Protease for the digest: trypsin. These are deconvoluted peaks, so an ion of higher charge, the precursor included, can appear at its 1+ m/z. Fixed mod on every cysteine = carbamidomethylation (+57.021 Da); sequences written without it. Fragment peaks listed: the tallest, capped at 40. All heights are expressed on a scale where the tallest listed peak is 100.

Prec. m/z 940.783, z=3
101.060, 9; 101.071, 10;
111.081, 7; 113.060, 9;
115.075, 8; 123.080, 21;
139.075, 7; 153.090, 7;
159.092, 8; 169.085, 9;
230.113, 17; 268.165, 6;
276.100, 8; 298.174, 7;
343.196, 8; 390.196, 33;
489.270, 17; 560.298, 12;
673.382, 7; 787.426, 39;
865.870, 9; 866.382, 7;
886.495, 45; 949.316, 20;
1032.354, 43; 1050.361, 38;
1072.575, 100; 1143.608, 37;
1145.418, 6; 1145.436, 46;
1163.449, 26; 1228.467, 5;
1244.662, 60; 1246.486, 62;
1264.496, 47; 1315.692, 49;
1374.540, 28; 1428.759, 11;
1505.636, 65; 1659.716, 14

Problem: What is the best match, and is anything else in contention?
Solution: M[Oxidation]QDQDEDATLTQLATAWVNLAVGGEK (almost certain)

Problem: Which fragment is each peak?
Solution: 1072.575 is y10 | 1505.636 is b13 | 1246.486 is b11-H2O | 1244.662 is y12 | 1315.692 is y13 | 1264.496 is b11 | 1145.436 is b10-H2O | 886.495 is y9 | 1032.354 is b9-H2O | 787.426 is y8 | 1050.361 is b9 | 1143.608 is y11 | 390.196 is y4 | 1374.540 is b12-H2O | 1163.449 is b10 | 949.316 is b8 | 489.270 is y5 | 230.113 is int TQ | 1659.716 is b15-H2O | 560.298 is y6 | 101.071 is immonium Q | 159.092 is immonium W | 276.100 is b2 | 343.196 is int LTQ | 673.382 is y7